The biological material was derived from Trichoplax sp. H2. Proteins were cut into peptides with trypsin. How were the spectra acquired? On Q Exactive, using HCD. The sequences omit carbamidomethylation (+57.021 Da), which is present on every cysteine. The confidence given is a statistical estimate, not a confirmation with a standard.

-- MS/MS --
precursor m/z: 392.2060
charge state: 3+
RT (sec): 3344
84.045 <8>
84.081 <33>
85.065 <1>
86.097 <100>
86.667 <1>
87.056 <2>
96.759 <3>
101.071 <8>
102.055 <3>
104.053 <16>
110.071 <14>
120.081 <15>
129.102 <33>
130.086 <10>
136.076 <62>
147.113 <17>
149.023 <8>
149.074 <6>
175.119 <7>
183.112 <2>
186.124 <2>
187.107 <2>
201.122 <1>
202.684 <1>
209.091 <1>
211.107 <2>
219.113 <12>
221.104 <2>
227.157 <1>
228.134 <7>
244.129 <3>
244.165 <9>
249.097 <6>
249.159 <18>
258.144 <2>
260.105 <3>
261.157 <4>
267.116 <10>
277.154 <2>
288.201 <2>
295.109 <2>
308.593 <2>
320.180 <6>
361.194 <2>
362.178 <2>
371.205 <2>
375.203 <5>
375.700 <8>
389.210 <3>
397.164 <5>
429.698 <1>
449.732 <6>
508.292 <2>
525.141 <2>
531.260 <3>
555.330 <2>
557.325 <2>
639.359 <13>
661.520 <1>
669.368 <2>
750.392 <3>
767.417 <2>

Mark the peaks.
mz,ion
147.113,y1 +K
261.157,y2 +N
389.210,y3 +Q
639.359,y5 +HI
320.180,y5(2+)
767.417,y6 +Q
449.732,y7(2+) +M
531.260,y8(2+) +Y
277.154,b2 +LY
129.102,y1-H2O
130.086,y1-NH3
244.129,y2-NH3
371.205,y3-H2O
750.392,y6-NH3
375.700,y6-NH3(2+)
249.159,a2
260.105,internal-MQ
267.116,internal-YM-CO
295.109,internal-YM
397.164,internal-MQH
84.045,Q-NH3 immonium
84.081,K-NH3 immonium
86.097,L/I immonium
87.056,N immonium
101.071,Q immonium
104.053,M immonium
110.071,H immonium
136.076,Y immonium

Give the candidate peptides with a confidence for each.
{"LYMQHIQNK": 0.99}

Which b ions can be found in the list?
b2.

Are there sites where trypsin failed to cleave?
No site was missed.

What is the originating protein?
LEM-like domain-containing protein (TRIADDRAFT_52400, B3RIA0, Trichoplax adhaerens), residues 41 to 49.

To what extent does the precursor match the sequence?
The theoretical value, m/z 392.2061, yields a relative error of -0.2 ppm.